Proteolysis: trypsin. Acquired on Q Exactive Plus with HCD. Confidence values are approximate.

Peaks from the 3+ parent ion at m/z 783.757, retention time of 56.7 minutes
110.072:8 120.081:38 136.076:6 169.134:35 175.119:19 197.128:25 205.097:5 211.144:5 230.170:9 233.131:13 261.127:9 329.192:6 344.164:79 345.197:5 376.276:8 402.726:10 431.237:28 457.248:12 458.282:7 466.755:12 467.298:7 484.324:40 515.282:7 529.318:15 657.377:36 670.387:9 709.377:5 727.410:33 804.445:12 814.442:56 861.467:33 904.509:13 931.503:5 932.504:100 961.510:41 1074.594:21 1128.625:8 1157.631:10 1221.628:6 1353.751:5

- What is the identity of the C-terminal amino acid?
  Residue: arginine (R).

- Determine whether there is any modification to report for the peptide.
  Yes, the peptide carries a TMT 6/10/11-plex tag on the N-terminus and oxidation on M10.

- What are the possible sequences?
  (tmt)-DLAQFGAPVM(ox)LFSGGEPLVR
Probability: 99%

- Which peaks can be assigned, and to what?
  120.08,F immonium
169.13,int PV-CO
175.12,y1
197.13,int PV
205.10,int FG
211.14,int PL
230.17,whole tag
233.13,int M(ox)L-CO
261.13,int M(ox)L
344.16,int PVM(ox)
345.20,b1
457.25,int PVM(ox)L
458.28,b2
467.30,y4-NH3
484.32,y4
529.32,b3
657.38,b4
670.39,y6
709.38,y13++
727.41,y7
804.45,b5
814.44,y8
861.47,b6
904.51,a7
932.50,b7
961.51,y9
1074.59,y10
1128.63,b9
1157.63,y11-CH4SO
1221.63,y11
1353.75,y13-CH4SO